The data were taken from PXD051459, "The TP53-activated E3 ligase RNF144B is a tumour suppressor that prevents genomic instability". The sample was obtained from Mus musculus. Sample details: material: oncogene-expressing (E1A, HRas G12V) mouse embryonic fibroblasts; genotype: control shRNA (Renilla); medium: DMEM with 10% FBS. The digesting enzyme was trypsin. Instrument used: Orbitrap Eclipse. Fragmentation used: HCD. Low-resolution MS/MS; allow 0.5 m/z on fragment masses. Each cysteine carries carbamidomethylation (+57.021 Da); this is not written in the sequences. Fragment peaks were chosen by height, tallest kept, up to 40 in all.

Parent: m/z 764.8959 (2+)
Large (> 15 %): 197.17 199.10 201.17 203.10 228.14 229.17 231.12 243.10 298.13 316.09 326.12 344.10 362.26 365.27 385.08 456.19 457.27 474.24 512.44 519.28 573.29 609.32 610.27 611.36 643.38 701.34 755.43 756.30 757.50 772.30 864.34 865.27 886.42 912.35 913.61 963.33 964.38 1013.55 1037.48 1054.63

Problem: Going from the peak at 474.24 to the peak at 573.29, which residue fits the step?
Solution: The residue mass of valine (V) is 99.07, which matches the gap of 99.05.

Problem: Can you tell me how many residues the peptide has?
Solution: Its length is 15 residues.

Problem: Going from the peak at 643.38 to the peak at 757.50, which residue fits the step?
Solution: Gap: 114.12 | Match: asparagine (N) | Residue mass: 114.04

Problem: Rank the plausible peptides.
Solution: DISSAVQANPALTEL
Certainty: firm, 99%
Other candidates: none close

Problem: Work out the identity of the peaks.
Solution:
y3 362.26
y6 643.38
y7 757.50
b2 229.17
b3 316.09
b5 474.24
b6 573.29
b7 701.34
b8 772.30
b9 886.42
b11 1054.63
y3-H2O 344.10
b3-H2O 298.13
b5-H2O 456.19
b8-NH3 755.43
b11-NH3 1037.48
a2 201.17